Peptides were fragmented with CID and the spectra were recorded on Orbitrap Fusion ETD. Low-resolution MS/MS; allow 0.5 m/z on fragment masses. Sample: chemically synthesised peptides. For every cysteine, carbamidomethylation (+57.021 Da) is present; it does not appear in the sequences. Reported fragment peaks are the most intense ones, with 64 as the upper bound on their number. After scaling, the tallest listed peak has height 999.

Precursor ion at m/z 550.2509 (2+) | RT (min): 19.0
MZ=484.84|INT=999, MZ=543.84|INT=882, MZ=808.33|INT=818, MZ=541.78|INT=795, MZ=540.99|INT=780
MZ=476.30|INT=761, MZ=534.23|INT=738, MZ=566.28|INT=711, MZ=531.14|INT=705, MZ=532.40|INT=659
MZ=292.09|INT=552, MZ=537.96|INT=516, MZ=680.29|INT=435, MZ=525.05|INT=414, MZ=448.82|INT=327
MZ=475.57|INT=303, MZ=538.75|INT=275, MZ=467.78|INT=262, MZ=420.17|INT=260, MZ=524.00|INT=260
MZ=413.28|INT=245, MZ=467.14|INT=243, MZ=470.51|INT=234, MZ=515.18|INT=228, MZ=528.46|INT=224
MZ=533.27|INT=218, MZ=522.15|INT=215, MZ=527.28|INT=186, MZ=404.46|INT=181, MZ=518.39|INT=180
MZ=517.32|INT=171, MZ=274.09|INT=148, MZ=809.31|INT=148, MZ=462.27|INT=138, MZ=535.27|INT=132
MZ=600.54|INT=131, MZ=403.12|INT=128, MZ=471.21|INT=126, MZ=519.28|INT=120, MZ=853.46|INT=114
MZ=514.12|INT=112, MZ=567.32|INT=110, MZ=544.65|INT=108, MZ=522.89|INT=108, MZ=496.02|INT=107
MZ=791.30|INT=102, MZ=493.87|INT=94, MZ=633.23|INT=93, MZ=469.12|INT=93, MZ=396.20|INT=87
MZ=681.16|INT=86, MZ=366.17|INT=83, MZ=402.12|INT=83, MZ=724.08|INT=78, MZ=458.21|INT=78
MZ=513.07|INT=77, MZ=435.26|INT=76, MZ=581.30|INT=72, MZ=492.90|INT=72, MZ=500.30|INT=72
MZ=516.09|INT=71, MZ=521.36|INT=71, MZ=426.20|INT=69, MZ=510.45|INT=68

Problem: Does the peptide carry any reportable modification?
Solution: None.

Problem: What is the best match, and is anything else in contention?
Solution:
#1 GGHNTVNQCL, 0.99

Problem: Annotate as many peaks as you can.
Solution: {"y2": 292.09, "y3": 420.17, "y4": 534.23, "y5": 633.23, "b4": 366.17, "b5": 467.14, "b6": 566.28, "b7": 680.29, "b8": 808.33, "b9 2+": 484.84, "y2-H2O": 274.09, "y3-H2O": 402.12, "y3-NH3": 403.12, "b8-NH3": 791.30, "precursor-H2O 2+": 540.99, "y4 M+1": 535.27, "b6 M+1": 567.32, "b7 M+1": 681.16, "b8 M+1": 809.31}

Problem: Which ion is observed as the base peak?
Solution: Identity of m/z 484.84: b9 2+ - the first 9 residues (GGHNTVNQC), charge 2+.

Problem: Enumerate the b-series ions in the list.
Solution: b4, b5, b6, b7, b8 and b9.